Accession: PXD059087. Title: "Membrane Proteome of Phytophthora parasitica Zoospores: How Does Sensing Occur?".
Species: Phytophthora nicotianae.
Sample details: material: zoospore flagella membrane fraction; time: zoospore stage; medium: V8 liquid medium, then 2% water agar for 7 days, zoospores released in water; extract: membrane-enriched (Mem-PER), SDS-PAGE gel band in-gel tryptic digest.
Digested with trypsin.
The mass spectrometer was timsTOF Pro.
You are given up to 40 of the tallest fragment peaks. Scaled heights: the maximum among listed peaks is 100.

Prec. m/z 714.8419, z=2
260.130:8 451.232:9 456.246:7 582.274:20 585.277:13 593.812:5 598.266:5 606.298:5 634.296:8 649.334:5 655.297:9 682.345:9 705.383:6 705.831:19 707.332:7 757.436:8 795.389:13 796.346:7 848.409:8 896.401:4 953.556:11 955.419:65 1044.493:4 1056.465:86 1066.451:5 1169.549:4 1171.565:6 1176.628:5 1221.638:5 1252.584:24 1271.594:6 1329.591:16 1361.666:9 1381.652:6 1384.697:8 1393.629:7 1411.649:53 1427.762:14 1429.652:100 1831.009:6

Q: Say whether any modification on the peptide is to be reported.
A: Yes. Modification(s): carbamidomethylation on C6.

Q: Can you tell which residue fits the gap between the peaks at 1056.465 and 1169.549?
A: Taking the difference yields 113.084, in agreement with leucine or isoleucine (L/I), residue mass 113.084.

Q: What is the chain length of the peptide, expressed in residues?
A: Residues: 12.

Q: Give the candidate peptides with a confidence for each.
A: {"TGTLTC(+57.02)NVMEFR": "firm, 99%"}

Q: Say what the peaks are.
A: 451.232 = y3; 582.274 = y4; 795.389 = y6; 955.419 = y7; 1056.465 = y8; 1169.549 = y9; 585.277 = y9++; 634.296 = b6; 1252.584 = y10-H2O; 456.246 = b5-H2O; 606.298 = a6; 705.831 = precursor-H2O++

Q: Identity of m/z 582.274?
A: m/z 582.274 represents y4, namely the last 4 residues (MEFR), charge 1+.

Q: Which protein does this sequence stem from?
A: Phospholipid-transporting ATPase (L914_07251, W2J7S7), residues 419 to 430 (not unique: other genes encoding it, 9).